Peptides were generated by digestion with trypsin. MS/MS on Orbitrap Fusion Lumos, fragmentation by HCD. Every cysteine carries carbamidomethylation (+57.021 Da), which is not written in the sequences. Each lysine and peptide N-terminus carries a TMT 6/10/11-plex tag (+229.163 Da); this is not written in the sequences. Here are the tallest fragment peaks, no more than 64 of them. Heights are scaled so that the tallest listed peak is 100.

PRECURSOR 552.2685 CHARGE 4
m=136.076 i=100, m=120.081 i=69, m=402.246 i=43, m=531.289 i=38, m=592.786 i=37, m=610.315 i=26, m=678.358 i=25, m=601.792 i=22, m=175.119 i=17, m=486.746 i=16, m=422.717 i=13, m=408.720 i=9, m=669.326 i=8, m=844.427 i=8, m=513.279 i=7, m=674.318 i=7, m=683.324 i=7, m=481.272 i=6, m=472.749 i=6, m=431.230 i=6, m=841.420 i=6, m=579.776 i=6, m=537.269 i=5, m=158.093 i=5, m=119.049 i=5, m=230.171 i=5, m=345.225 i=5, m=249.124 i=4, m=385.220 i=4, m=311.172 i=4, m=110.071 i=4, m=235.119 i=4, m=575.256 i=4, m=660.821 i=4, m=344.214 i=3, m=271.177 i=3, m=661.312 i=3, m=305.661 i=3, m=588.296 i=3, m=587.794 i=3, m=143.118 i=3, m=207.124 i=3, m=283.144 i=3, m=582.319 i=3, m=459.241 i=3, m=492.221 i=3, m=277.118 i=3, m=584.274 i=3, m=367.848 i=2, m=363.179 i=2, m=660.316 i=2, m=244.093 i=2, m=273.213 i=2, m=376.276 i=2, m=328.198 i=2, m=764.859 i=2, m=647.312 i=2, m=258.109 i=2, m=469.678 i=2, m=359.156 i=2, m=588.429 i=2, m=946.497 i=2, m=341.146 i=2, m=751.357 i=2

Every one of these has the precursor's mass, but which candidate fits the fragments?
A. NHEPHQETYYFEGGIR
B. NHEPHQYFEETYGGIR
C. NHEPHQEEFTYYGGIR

Option A.

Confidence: almost certain, 99%
Ions assigned: 175.119 y1 +R, 345.225 y3 +GI, 402.246 y4 +G, 531.289 y5 +E, 678.358 y6 +F, 841.420 y7 +Y, 344.214 b1 +N, 481.272 b2 +H, 610.315 b3 +E, 305.661 b3++, 844.427 b5 +PH, 422.717 b5++, 486.746 b6++ +Q, 367.848 b7+++ +E, 601.792 b8++ +T, 683.324 b9++ +Y, 764.859 b10++ +Y, 158.093 y1-NH3, 271.177 y2-NH3, 328.198 y3-NH3, 385.220 y4-NH3, 513.279 y5-H2O, 592.786 b8-H2O++, 674.318 b9-H2O++, 582.319 a3, 207.124 PH-CO internal, 235.119 PH internal, 244.093 EGG internal, 249.124 FE-CO internal, 258.109 QE internal, 277.118 FE internal, 341.146 QET-H2O internal, 359.156 QET internal, 363.179 PHQ internal, 492.221 EPHQ internal, 575.256 TYYF internal, 110.071 imm H, 120.081 imm F, 136.076 imm Y, 230.171 tag ion